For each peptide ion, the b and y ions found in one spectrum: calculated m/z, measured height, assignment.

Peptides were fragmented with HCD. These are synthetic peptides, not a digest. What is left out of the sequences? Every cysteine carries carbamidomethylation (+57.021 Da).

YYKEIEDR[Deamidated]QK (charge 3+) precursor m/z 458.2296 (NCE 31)
147.113;38.0% [y1]
275.171;100.0% [y2]
292.639;3.0% [b4++]
327.134;20.0% [b2]
432.257;20.0% [y3]
455.229;11.0% [b3]
523.777;35.0% [y8++]
547.283;65.0% [y4]
584.271;81.0% [b4]
605.309;21.0% [y9++]
676.326;45.0% [y5]
697.356;22.0% [b5]
789.410;19.0% [y6]
918.453;38.0% [y7]
941.425;3.0% [b7]

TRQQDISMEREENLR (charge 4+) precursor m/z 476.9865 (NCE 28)
175.119;3.0% [y1]
258.156;3.0% [b2]
315.154;9.0% [b5++]
386.215;3.0% [b3]
408.720;3.0% [y6++]
473.241;9.0% [y7++]
514.273;3.0% [b4]
538.761;18.0% [y8++]
582.277;100.0% [y9++]
629.300;30.0% [b5]
638.819;13.0% [y10++]
696.333;8.0% [y11++]
742.384;2.0% [b6]

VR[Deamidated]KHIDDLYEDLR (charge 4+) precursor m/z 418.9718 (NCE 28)
175.119;25.0% [y1]
257.161;5.0% [b2]
288.203;100.0% [y2]
375.716;5.0% [b6++]
403.230;48.0% [y3]
424.219;2.0% [b10+++]
433.230;35.0% [b7++]
489.772;27.0% [b8++]
532.273;45.0% [y4]
571.304;4.0% [b9++]
635.399;2.0% [b5]
695.336;2.0% [y5]
750.426;2.0% [b6]
865.453;5.0% [b7]
978.537;5.0% [b8]

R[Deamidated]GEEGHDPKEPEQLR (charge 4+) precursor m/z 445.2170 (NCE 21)
175.119;2.0% [y1]
288.203;6.0% [y2]
321.682;18.0% [y5++]
332.854;2.0% [y8+++]
334.143;3.0% [b6++]
379.504;2.0% [b10+++]
391.657;8.0% [b7++]
416.262;12.0% [y3]
416.883;2.0% [y10+++]
435.890;20.0% [y11+++]
450.251;2.0% [y7++]
454.869;1.0% [b12+++]
478.904;8.0% [y12+++]
498.777;100.0% [y8++]
521.918;11.0% [y13+++]
535.250;2.0% [b14+++]
540.925;49.0% [y14+++]
545.304;2.0% [y4]
556.291;12.0% [y9++]
568.752;2.0% [b10++]
642.357;13.0% [y5]
653.331;2.0% [y11++]
771.400;3.0% [y6]

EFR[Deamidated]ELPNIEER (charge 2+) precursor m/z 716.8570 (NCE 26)
175.119;2.0% [y1]
277.118;4.0% [b2]
304.162;4.0% [y2]
379.196;5.0% [y6++]
433.204;8.0% [y3]
434.203;6.0% [b3]
435.738;4.0% [y7++]
563.246;4.0% [b4]
578.801;5.0% [y9++]
660.331;3.0% [y5]
676.330;2.0% [b5]
757.384;100.0% [y6]
870.468;20.0% [y7]
999.511;23.0% [y8]
1000.510;8.0% [b8]
1156.596;2.0% [y9]

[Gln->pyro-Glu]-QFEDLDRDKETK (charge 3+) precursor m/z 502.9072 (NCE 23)
147.113;13.0% [y1]
248.160;31.0% [y2]
253.153;3.0% [y4++]
259.108;25.0% [b2]
388.150;10.0% [b3]
388.717;10.0% [y6++]
446.230;23.0% [y7++]
502.772;100.0% [y8++]
560.286;70.0% [y9++]
620.325;3.0% [y5]
624.807;57.0% [y10++]
630.281;31.0% [b10++]
680.804;4.0% [b11++]

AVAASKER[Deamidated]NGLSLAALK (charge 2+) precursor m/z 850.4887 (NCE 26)
147.113;21.0% [y1]
171.113;20.0% [b2]
242.150;44.0% [b3]
260.197;39.0% [y2]
313.187;33.0% [b4]
331.234;44.0% [y3]
400.219;36.0% [b5]
402.271;44.0% [y4]
515.355;17.0% [y5]
528.314;27.0% [b6]
593.315;5.0% [b12++]
602.387;40.0% [y6]
649.857;10.0% [b13++]
650.883;26.0% [y12++]
657.357;45.0% [b7]
685.375;39.0% [b14++]
694.399;54.0% [y13++]
715.471;4.0% [y7]
720.894;61.0% [b15++]
729.917;53.0% [y14++]
765.436;100.0% [y15++]
772.493;43.0% [y8]
777.436;13.0% [b16++]
814.442;21.0% [b8]
814.970;4.0% [y16++]
886.536;98.0% [y9]
928.485;17.0% [b9]
1043.621;36.0% [y10]
1098.590;17.0% [b11]
1172.663;67.0% [y11]
1185.622;4.0% [b12]
1298.706;13.0% [b13]
1300.758;17.0% [y12]
1369.743;15.0% [b14]
1387.790;19.0% [y13]
1440.781;17.0% [b15]
1553.865;12.0% [b16]

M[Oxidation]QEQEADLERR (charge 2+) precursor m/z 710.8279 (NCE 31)
175.119;59.0% [y1]
276.101;30.0% [b2]
331.220;71.0% [y2]
380.209;9.0% [y6++]
405.144;23.0% [b3]
444.730;2.0% [y7++]
460.263;2.0% [y3]
508.760;53.0% [y8++]
533.202;12.0% [b4]
573.347;100.0% [y4]
637.310;22.0% [y10++]
662.245;17.0% [b5]
688.374;10.0% [y5]
733.282;2.0% [b6]
759.411;20.0% [y6]
848.309;23.0% [b7]
888.453;6.0% [y7]
1016.512;8.0% [y8]
1090.436;6.0% [b9]
1145.555;6.0% [y9]
1246.537;12.0% [b10]

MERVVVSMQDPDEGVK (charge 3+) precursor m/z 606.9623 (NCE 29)
147.113;6.0% [y1]
303.203;10.0% [y3]
308.168;4.0% [b5++]
322.666;24.0% [y6++]
357.702;5.0% [b6++]
380.180;4.0% [y7++]
401.218;10.0% [b7++]
417.191;5.0% [b3]
432.245;14.0% [y4]
444.209;4.0% [y8++]
466.738;1.0% [b8++]
509.729;4.0% [y9++]
516.260;6.0% [b4]
547.272;7.0% [y5]
588.281;1.0% [b10++]
615.328;37.0% [b5]
644.325;100.0% [y6]
714.397;49.0% [b6]
759.352;58.0% [y7]
779.898;1.0% [y14++]
801.429;62.0% [b7]
844.420;1.0% [y15++]
887.411;30.0% [y8]
932.469;27.0% [b8]
1018.451;7.0% [y9]
1060.528;3.0% [b9]
1105.483;10.0% [y10]
1175.555;7.0% [b10]